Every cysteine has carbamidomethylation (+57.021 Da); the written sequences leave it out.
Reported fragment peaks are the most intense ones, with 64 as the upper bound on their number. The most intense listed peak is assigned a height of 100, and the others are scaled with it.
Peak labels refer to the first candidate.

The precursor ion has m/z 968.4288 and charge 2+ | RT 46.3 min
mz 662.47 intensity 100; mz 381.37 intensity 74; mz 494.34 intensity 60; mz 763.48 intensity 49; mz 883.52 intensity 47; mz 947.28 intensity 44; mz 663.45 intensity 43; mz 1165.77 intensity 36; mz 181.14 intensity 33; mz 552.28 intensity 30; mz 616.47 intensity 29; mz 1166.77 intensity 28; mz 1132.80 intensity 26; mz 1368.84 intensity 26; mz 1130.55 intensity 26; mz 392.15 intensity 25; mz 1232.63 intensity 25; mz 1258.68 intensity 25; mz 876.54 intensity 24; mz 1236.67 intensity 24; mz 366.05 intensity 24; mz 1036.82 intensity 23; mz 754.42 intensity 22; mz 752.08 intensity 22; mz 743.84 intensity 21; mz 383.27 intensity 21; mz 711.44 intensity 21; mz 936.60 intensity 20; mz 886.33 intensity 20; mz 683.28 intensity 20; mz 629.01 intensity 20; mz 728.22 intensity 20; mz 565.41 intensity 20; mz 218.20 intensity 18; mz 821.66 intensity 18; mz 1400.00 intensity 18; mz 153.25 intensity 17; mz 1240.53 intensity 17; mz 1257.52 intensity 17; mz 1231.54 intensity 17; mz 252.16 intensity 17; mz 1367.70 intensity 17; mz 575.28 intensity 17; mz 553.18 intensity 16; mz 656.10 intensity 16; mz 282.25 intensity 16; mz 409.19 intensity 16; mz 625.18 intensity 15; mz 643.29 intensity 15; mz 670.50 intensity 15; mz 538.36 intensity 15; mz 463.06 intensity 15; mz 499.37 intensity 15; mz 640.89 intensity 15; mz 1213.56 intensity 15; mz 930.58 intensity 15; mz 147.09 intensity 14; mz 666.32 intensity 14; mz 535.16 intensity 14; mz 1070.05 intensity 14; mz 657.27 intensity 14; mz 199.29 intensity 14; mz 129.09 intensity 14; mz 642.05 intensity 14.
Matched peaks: y1+ 147.09, y2+ 218.20, y3+ 381.37, y4+ 494.34, y5+ 565.41, y6+ 662.47, y7+ 763.48, y8+ 876.54, y10+ 1165.77, y11+ 1236.67, y12+ 1367.70, y14++ 821.66, b1+ 181.14, b3+ 409.19, y1-H2O+ 129.09, b3-NH3+ 392.15, b4-NH3+ 552.28, b5-NH3+ 683.28, b10-NH3+ 1257.52, a1+ 153.25, y6+ 13C 663.45, y10+ 13C 1166.77
Candidate: (carb)-HNNCMAECLTPAIYAK
Probability correct: 0.70
Other candidates: n/a
Neutral mass: 1934.843 Da

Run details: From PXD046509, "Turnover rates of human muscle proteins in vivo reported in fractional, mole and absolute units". The sample material stems from Homo sapiens. Recorded for this sample: material: vastus lateralis muscle; clinical group: healthy, physically active; treatment: daily deuterium oxide (D2O) intake; time: day 8 of D2O intake. Protein digestion was performed with trypsin. Which instrument and fragmentation? Q Exactive HF and HCD. Low-resolution MS/MS; allow 0.5 m/z on fragment masses.